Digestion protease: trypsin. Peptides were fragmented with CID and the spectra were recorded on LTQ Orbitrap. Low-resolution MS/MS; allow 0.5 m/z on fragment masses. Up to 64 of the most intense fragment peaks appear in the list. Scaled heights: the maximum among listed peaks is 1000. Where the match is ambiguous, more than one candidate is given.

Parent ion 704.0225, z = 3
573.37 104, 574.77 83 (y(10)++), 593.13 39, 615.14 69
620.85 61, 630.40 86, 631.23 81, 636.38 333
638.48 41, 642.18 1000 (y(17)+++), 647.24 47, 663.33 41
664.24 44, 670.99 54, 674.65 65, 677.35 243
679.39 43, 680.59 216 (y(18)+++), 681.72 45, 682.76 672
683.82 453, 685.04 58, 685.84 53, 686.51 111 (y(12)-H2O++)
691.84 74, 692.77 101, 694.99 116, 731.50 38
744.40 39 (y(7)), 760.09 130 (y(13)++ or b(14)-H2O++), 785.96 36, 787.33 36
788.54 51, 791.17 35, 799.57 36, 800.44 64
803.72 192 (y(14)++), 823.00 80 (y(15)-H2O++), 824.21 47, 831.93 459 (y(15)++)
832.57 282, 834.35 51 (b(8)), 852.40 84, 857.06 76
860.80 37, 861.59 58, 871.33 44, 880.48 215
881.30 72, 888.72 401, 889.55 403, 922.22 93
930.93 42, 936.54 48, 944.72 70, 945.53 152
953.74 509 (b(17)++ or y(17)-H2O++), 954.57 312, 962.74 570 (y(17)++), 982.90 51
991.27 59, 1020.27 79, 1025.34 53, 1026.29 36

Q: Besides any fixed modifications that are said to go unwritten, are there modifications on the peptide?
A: Yes; oxidation on M11.

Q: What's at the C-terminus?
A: Lysine, written K.

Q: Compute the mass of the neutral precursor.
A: 2109.046 Da, the result of (m/z minus 1.00728) times 3.

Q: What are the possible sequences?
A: ADFNGSELQKM(+15.99)ELGKIEGK
Match confidence: 99%

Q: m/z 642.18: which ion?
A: For m/z 642.18, the assignment is y(17)+++: the last 17 residues (FNGSELQKMELGKIEGK), charge 3+.